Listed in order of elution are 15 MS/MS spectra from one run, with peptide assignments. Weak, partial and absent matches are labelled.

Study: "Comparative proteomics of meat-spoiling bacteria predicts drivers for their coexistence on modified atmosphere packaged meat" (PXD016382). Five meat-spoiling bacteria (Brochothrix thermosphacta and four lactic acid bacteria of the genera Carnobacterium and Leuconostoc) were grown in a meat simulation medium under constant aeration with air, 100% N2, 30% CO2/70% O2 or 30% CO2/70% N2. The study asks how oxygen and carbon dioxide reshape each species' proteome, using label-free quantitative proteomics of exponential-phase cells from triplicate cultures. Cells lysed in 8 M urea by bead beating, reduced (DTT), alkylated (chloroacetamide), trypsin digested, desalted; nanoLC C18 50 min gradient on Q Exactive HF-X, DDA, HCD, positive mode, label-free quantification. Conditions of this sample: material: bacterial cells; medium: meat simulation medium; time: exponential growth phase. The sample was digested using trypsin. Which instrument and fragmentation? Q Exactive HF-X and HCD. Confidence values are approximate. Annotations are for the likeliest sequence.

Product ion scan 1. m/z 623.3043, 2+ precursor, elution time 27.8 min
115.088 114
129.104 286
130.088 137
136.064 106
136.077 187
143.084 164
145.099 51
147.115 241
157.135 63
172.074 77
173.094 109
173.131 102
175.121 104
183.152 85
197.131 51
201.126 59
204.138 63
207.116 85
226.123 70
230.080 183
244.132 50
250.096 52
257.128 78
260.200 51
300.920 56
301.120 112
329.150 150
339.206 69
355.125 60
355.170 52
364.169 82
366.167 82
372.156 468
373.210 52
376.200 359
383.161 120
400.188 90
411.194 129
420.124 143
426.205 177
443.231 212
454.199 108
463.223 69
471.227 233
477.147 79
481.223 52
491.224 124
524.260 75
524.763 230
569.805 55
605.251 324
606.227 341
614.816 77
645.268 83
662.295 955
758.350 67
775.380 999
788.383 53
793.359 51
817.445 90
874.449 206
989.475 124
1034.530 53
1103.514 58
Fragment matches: 115.088 is a2, 143.084 is b2, 172.074 is internal GN, 175.121 is y1, 230.080 is internal ND, 257.128 is b3, 301.120 is internal AND, 329.150 is internal NDV, 355.125 is b4-NH3, 372.156 is b4, 376.200 is y3, 400.188 is internal ANDV, 443.231 is a5, 454.199 is b5-NH3, 471.227 is b5, 491.224 is y4, 645.268 is y6-NH3, 662.295 is y6, 758.350 is y7-NH3, 775.380 is y7, 874.449 is y8, 989.475 is y9, 1103.514 is y10
Proposed sequence: AANDVIGNN(deam)SNR (confidence 95%)
Calculated mass: 1244.5745 Da | Order taken from the database: G7-N8, S10-N11

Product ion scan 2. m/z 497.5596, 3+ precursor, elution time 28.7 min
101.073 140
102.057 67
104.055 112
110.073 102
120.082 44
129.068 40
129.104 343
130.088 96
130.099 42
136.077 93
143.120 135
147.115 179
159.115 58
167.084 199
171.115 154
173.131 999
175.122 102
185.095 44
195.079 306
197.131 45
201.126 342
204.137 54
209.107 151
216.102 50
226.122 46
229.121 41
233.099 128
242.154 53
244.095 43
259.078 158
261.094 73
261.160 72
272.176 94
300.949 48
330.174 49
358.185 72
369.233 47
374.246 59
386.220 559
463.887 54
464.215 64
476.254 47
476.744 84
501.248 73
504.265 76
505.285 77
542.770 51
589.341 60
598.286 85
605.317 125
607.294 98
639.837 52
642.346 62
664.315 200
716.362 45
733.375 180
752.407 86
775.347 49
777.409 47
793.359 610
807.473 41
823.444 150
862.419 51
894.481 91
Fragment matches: 101.073 is imm. Q, 102.057 is a1, 104.055 is imm. M, 110.073 is imm. H, 129.104 is y1-H2O, 130.088 is y1-NH3, 147.115 is y1, 259.078 is b2-H2O, 261.160 is y2, 374.246 is y3, 476.744 is y8-NH3(2+), 505.285 is y4, 542.770 is y9(2+), 598.286 is y10-H2O(2+), 607.294 is y10(2+), 642.346 is y5
Proposed sequence: EM(ox)EDQAQHMLNK selected as M+1 (confidence 99%)
Calculated mass: 1488.6337 Da | Order taken from the database: E1-M2, D4-Q7

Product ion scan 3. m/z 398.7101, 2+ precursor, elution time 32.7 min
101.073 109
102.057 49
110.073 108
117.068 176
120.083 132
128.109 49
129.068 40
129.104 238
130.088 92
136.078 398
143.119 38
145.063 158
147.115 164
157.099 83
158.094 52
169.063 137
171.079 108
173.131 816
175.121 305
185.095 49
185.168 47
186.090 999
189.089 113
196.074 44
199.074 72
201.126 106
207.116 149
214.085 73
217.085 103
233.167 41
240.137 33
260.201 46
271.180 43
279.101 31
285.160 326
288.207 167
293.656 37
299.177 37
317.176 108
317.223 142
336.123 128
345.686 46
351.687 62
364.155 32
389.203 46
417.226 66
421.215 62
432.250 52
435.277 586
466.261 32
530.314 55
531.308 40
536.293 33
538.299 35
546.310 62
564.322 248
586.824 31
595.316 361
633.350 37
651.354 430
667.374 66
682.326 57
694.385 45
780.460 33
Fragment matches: 102.057 is imm. E, 117.068 is a2, 120.083 is imm. F, 145.063 is b2, 158.094 is y1-NH3, 175.121 is y1, 214.085 is b3-H2O, 271.180 is y2-NH3, 288.207 is y2, 317.176 is y5-H2O(2+), 364.155 is internal SEF, 389.203 is parent-H2O(2+), 435.277 is y3, 546.310 is y4-H2O, 564.322 is y4, 633.350 is y5-H2O, 651.354 is y5
Proposed sequence: GSSEFIR selected as M+1 (confidence 99%)
Calculated mass: 794.3923 Da | Order taken from the database: G1-S2

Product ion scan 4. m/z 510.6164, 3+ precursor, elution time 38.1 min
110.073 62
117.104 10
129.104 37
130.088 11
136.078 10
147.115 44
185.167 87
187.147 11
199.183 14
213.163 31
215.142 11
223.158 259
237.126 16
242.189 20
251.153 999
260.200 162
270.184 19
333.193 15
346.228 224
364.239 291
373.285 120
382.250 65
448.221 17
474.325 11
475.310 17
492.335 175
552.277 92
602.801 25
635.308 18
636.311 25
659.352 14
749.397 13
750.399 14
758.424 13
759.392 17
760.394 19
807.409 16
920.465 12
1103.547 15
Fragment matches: 185.167 is a2, 213.163 is b2, 333.193 is y3, 448.221 is y4, 552.277 is y10(2+), 602.801 is y11(2+), 758.424 is y7-H2O, 1103.547 is y10
Proposed sequence: VILTPDDSIKN(deam)GTR (confidence 85%)
Calculated mass: 1528.8097 Da | Order taken from the database: V1-I2, P5-K10, G12-R14

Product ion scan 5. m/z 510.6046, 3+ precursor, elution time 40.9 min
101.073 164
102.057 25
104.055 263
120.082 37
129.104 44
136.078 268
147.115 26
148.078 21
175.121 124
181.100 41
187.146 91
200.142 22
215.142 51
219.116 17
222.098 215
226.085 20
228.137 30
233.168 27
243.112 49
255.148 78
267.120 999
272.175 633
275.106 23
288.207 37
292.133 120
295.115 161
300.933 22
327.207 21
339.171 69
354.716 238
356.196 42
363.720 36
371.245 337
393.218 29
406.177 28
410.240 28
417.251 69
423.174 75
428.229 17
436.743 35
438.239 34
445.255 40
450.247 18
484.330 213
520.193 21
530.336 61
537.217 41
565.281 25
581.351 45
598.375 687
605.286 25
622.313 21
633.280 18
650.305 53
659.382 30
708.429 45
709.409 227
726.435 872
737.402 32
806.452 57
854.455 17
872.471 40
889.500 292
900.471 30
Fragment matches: 102.057 is imm. E, 175.121 is y1, 288.207 is y2, 417.251 is y3, 530.336 is y4, 659.382 is y5
Proposed sequence: KVLDANDDEIELR (confidence 70%)

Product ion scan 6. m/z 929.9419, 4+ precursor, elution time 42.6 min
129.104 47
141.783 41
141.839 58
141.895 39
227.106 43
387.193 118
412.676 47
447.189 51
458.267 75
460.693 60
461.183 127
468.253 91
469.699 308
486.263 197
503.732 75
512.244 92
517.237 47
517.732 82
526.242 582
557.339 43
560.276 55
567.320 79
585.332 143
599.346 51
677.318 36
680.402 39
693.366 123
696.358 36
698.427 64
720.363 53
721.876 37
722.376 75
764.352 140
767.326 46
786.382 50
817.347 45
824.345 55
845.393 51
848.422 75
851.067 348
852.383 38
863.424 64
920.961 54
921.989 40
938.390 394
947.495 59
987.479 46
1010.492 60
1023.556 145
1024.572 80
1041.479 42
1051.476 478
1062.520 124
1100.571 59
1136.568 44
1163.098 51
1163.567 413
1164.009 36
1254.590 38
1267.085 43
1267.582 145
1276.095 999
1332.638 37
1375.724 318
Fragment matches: 129.104 is y1-H2O, 227.106 is internal PE, 412.676 is b7(2+), 460.693 is b8-H2O(2+), 461.183 is b8-NH3(2+), 469.699 is b8(2+), 486.263 is internal EVEK, 517.237 is b9-H2O(2+), 517.732 is b9-NH3(2+), 526.242 is b9(2+), 677.318 is y6, 764.352 is y7, 767.326 is b6, 824.345 is b7, 851.067 is y22(3+), 863.424 is y8, 938.390 is b8, 987.479 is b9-CH4SO, 1010.492 is y9, 1051.476 is b9, 1267.085 is y22-H2O(2+), 1267.582 is y22-NH3(2+), 1276.095 is y22(2+), 1332.638 is y23(2+)
Proposed sequence: M(ox)RYDANGNLIPEENNQTEVEKNEFVSSENEAK selected as M+2 (confidence 90%)
Calculated mass: 3713.6751 Da | Order taken from the database: M1-N6, P11-E23, S27-K32

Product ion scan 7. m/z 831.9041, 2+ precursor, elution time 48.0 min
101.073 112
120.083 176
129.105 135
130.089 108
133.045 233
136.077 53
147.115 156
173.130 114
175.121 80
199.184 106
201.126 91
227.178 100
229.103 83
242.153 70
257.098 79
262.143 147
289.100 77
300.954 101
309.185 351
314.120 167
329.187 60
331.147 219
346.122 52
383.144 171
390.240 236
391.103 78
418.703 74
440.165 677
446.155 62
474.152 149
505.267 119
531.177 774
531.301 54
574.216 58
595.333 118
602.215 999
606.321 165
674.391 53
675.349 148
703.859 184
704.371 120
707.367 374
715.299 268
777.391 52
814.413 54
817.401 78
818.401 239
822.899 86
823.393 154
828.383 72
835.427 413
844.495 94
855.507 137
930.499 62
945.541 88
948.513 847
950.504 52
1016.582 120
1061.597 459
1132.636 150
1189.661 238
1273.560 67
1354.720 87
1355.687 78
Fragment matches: 101.073 is imm. Q, 129.105 is y1-H2O, 130.089 is y1-NH3, 133.045 is imm. C(cam), 147.115 is y1, 199.184 is internal II-CO, 227.178 is internal II, 229.103 is a2, 242.153 is internal IQ, 257.098 is b2, 262.143 is y2, 289.100 is internal C(cam)GA, 314.120 is b3, 331.147 is internal IGC(cam), 346.122 is internal GC(cam)GA, 390.240 is y3, 446.155 is a4, 474.152 is b4, 505.267 is y4, 531.177 is b5, 531.301 is y9(2+), 574.216 is a6, 595.333 is y11(2+), 602.215 is b6, 606.321 is y5, 675.349 is y12(2+), 703.859 is y13(2+), 707.367 is y6, 715.299 is b7, 818.401 is y7-NH3, 822.899 is parent-H2O(2+), 823.393 is parent-NH3(2+), 828.383 is b8, 835.427 is y7, 930.499 is y8-H2O, 948.513 is y8, 1061.597 is y9, 1132.636 is y10, 1189.661 is y11
Proposed sequence: C(pyrocam)IGC(cam)GAIIQTTDKDK (confidence 75%)

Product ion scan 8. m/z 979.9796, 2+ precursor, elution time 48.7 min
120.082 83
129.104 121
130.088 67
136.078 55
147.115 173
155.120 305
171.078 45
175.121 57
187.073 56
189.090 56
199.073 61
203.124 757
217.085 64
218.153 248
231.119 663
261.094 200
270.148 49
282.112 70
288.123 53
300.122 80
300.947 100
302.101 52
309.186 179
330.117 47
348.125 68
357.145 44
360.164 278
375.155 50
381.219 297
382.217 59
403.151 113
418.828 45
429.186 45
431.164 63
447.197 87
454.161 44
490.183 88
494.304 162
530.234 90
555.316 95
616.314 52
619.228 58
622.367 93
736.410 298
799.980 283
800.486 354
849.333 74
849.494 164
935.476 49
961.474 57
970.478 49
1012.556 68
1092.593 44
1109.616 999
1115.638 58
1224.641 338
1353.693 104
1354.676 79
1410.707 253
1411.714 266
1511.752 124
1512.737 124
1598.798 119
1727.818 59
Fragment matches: 129.104 is y1-H2O, 130.088 is y1-NH3, 136.078 is imm. Y, 147.115 is y1, 171.078 is internal ST-H2O, 187.073 is internal GE, 189.090 is internal ST, 199.073 is internal ES-H2O, 203.124 is a2, 217.085 is internal ES, 218.153 is y2, 231.119 is b2, 261.094 is internal ME, 288.123 is internal TGE, 302.101 is internal GED, 330.117 is internal MES-H2O, 348.125 is internal MES, 360.164 is b3, 375.155 is internal ESTG, 381.219 is y3, 403.151 is internal TGED, 429.186 is b4-H2O, 447.197 is b4, 494.304 is y4, 530.234 is b5-H2O, 555.316 is y9(2+), 616.314 is internal PYLNQ, 622.367 is y5, 736.410 is y6, 849.333 is b8, 849.494 is y7, 970.478 is parent-H2O(2+), 1012.556 is y8, 1092.593 is y9-NH3, 1109.616 is y9, 1224.641 is y10, 1353.693 is y11, 1410.707 is y12, 1411.714 is y12 isotope, 1511.752 is y13, 1598.798 is y14, 1727.818 is y15
Proposed sequence: VMESTGEDPYLNQLYAK selected as M+1 (confidence 99%)
Calculated mass: 1956.9139 Da | Order taken from the database: V1-M2

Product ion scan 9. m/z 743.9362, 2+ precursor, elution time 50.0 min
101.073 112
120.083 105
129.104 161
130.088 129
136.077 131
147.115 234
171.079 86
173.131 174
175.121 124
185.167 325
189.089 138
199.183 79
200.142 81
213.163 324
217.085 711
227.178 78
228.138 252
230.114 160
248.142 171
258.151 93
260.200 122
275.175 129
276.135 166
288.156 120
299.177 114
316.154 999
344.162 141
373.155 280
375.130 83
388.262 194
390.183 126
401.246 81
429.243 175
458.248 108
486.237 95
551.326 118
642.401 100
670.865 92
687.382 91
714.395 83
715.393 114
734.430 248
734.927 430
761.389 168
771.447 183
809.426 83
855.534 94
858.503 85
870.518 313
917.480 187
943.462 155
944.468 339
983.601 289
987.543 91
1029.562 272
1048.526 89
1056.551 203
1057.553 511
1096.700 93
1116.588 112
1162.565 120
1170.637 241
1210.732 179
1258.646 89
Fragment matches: 101.073 is a1, 120.083 is imm. F, 129.104 is y1-H2O, 130.088 is y1-NH3, 147.115 is y1, 248.142 is a2, 260.200 is y2, 276.135 is b2, 373.155 is b3-NH3, 390.183 is b3, 486.237 is b4-NH3, 642.401 is y5, 734.430 is parent-H2O(2+), 734.927 is parent-NH3(2+), 771.447 is y6, 870.518 is y7, 983.601 is y8, 1210.732 is y10
Proposed sequence: QFNLLVERPELK selected as M+1 (confidence 99%)
Calculated mass: 1484.8351 Da | Order taken from the database: Q1-F2, R8-E10

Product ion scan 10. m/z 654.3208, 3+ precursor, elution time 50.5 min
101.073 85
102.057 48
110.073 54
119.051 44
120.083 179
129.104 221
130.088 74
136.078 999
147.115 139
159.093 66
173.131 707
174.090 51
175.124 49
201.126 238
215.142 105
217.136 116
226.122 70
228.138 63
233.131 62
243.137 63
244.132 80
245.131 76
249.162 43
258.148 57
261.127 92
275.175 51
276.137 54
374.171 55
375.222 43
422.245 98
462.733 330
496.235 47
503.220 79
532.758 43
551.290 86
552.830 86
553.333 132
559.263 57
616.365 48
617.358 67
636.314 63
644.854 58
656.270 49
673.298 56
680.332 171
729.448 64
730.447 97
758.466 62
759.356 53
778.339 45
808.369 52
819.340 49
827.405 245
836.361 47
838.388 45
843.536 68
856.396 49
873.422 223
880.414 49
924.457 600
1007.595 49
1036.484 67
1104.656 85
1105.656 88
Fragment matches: 101.073 is imm. Q, 102.057 is imm. E, 120.083 is imm. F, 129.104 is y1-H2O, 130.088 is y1-NH3, 136.078 is imm. Y, 147.115 is y1, 159.093 is imm. W, 173.131 is a2, 201.126 is b2, 217.136 is internal PF-CO, 233.131 is internal YP-CO, 244.132 is internal DK, 245.131 is internal PF, 258.148 is y2-NH3, 261.127 is internal YP, 275.175 is y2, 276.137 is internal FQ, 422.245 is y3, 462.733 is y7(2+), 503.220 is internal PFEE, 551.290 is y4, 680.332 is y5, 827.405 is y6, 856.396 is b7-NH3, 873.422 is b7, 880.414 is y13(2+), 924.457 is y7, 1036.484 is b8
Proposed sequence: TVDKWENYPFEEFQK selected as M+1 (confidence 99%)
Calculated mass: 1958.9050 Da | Order taken from the database: T1-V2, D3-N7

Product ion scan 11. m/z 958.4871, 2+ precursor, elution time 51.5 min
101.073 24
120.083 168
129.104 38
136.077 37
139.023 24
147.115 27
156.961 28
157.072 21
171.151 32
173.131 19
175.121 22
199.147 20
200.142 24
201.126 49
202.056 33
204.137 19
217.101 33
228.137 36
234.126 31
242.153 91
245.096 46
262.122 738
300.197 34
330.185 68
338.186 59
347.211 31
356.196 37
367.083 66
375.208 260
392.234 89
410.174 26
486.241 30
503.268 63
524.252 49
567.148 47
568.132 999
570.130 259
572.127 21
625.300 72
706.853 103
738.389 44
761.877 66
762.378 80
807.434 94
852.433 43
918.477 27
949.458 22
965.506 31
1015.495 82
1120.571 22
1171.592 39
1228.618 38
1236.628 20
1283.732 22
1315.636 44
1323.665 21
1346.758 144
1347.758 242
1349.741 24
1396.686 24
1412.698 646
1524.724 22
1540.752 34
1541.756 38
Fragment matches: 101.073 is imm. Q, 120.083 is imm. F, 136.077 is imm. Y, 175.121 is y1, 200.142 is internal NI-CO, 228.137 is internal NI, 234.126 is a2, 242.153 is internal IQ, 245.096 is b2-NH3, 262.122 is b2, 338.186 is y2, 347.211 is a3, 356.196 is internal NIQ, 375.208 is b3, 486.241 is b4-NH3, 503.268 is b4, 524.252 is y4, 625.300 is y5, 706.853 is y13(2+), 738.389 is y6, 761.877 is y14-H2O(2+), 762.378 is y14-NH3(2+), 852.433 is y7, 1015.495 is y8, 1171.592 is y10, 1228.618 is y11, 1315.636 is y12, 1412.698 is y13, 1540.752 is y14, 1541.756 is y14 isotope
Proposed sequence: FNIQPSGGVYNITGEYR selected as M+1 (confidence 99%)
Calculated mass: 1913.9272 Da | Order taken from the database: F1-N2, G8-V9, G14-E15

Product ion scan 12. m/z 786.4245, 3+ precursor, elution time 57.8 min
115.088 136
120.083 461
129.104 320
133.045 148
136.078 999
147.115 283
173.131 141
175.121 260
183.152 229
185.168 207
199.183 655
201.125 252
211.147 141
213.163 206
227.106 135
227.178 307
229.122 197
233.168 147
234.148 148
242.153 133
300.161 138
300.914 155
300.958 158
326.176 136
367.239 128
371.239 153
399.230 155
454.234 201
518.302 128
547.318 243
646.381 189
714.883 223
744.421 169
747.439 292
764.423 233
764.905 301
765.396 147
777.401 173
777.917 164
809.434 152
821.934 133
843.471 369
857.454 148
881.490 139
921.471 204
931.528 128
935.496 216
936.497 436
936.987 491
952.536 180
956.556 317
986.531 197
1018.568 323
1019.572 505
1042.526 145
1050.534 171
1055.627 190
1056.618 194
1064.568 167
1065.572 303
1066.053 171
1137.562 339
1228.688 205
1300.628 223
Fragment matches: 120.083 is imm. F, 129.104 is y1-H2O, 136.078 is imm. Y, 147.115 is y1, 234.148 is y2, 300.161 is internal VAE, 326.176 is internal PEV, 518.302 is b4, 547.318 is y5, 646.381 is y6, 747.439 is y7, 843.471 is b7, 935.496 is y9, 936.497 is y9 isotope, 956.556 is b8, 1050.534 is y10, 1055.627 is b9, 1137.562 is y11, 1300.628 is y12
Proposed sequence: FKELPEVLVYSDGMTVAELSK selected as M+2 (confidence 99%)
Calculated mass: 2354.2080 Da | Order taken from the database: F1-L4, P5-V7, G13-M14, A17-L19

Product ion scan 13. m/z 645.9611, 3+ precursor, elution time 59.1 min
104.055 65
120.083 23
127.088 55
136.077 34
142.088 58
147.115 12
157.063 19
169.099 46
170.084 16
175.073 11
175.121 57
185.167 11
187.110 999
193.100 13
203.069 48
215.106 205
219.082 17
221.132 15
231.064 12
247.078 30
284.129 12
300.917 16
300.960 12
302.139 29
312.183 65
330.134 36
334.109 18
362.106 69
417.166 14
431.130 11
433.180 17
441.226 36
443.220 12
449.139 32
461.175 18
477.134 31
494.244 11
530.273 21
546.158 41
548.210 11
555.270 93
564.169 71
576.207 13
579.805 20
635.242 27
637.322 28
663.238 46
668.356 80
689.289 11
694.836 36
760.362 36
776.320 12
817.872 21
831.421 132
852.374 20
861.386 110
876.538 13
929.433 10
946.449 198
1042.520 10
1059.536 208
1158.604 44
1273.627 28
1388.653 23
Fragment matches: 104.055 is imm. M, 136.077 is imm. Y, 175.073 is internal SD-CO, 175.121 is y1, 187.110 is a2, 203.069 is internal SD, 215.106 is b2, 219.082 is internal DM-CO, 231.064 is internal DD, 247.078 is internal DM, 284.129 is b3-H2O, 302.139 is b3, 312.183 is y2, 330.134 is internal DDV, 334.109 is internal SDM, 362.106 is internal DMD, 417.166 is b4, 433.180 is internal VSDM, 441.226 is y3, 443.220 is internal DDVL, 449.139 is internal SDMD, 461.175 is internal MDDV, 477.134 is internal DMDD, 494.244 is internal LNEH, 530.273 is y8(2+), 548.210 is b5, 555.270 is y4, 579.805 is y9(2+), 635.242 is a6, 637.322 is y10(2+), 663.238 is b6, 668.356 is y5, 694.836 is y11(2+), 760.362 is y12(2+), 817.872 is y13(2+), 831.421 is y6, 852.374 is y14-H2O(2+), 861.386 is y14(2+), 946.449 is y7, 1059.536 is y8, 1158.604 is y9, 1273.627 is y10, 1388.653 is y11
Proposed sequence: DVSDMDDVLDYLNEHR (confidence 99%)
Calculated mass: 1934.8316 Da | Order taken from the database: D1-V2

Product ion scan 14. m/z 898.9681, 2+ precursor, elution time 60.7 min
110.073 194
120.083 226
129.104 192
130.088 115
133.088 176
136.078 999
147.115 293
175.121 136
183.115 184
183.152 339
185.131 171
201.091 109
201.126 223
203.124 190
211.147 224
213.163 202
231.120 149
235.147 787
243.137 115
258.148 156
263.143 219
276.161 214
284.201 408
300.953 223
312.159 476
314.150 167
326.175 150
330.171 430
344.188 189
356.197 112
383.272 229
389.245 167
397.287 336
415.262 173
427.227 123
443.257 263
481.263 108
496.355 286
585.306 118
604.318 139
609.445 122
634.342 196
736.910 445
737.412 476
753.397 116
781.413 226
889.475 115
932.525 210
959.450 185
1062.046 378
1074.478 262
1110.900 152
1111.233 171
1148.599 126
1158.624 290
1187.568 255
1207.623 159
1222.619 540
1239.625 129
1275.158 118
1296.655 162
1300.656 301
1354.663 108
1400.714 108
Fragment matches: 120.083 is imm. F, 129.104 is y1-H2O, 130.088 is y1-NH3, 147.115 is y1, 183.115 is b2-H2O, 201.126 is b2, 312.159 is b3-H2O, 330.171 is b3, 415.262 is a4, 443.257 is b4, 1158.624 is y10-CH4SO, 1222.619 is y10
Proposed sequence: VTEIMPFEEVVDLM(ox)K selected as M+1 (confidence 65%)

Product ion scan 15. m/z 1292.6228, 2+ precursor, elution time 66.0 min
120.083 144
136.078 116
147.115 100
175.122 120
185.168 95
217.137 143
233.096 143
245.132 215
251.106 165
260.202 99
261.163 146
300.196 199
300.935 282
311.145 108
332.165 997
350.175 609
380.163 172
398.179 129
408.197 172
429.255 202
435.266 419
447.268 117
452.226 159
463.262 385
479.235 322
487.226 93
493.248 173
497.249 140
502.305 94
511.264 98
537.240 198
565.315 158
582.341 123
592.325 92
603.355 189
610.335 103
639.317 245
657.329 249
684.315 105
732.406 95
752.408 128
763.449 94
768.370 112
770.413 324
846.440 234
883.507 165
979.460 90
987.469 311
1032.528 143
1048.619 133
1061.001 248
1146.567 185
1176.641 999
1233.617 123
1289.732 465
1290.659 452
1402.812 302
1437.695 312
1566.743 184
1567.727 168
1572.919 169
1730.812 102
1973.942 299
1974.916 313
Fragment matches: 120.083 is imm. F, 136.078 is imm. Y, 147.115 is y1, 233.096 is b2-H2O, 251.106 is b2, 260.202 is y2, 300.196 is internal SVI, 332.165 is b3-H2O, 350.175 is b3, 408.197 is internal PFY, 435.266 is a4, 447.268 is internal SVIF, 463.262 is b4, 502.305 is y4, 537.240 is internal PFYE, 582.341 is a5, 592.325 is b5-H2O, 603.355 is y5, 610.335 is b5, 684.315 is internal PFYEF, 732.406 is y6, 846.440 is y7, 987.469 is y16(2+), 1032.528 is y8, 1061.001 is y17(2+), 1146.567 is b9, 1437.695 is b12, 1566.743 is y13, 1973.942 is y16
Proposed sequence: YSVIFPFYEFGSNWNETNQLK selected as M+1 (confidence 85%)
Calculated mass: 2582.2118 Da | Order taken from the database: Y1-S2, P6-Y8, F10-S12, N18-Q19